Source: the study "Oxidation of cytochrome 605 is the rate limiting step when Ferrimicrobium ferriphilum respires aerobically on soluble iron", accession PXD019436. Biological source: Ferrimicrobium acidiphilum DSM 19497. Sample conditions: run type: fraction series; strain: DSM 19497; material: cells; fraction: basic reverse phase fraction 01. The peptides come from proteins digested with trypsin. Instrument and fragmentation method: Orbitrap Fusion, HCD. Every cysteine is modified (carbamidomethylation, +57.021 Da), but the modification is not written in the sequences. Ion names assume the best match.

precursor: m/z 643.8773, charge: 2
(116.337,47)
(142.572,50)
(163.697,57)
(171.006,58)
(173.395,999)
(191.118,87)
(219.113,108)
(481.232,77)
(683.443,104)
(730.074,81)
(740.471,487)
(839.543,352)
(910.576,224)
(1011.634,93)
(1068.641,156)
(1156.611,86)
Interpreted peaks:
683.443  y7
740.471  y8
839.543  y9
910.576  y10
1011.634  y11
1068.641  y12
219.113  b2
191.118  a2
Call: FAGTAVGPALLAAK (very likely, 90%)
Mods: none; Formula: C60H99N15O16; Calculated mass: 1285.7394 Da; Precursor mass error: +0.5 ppm; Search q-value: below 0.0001; Source protein: AI-2 transport protein TqsA (tqsA, A0A0D8FUB6)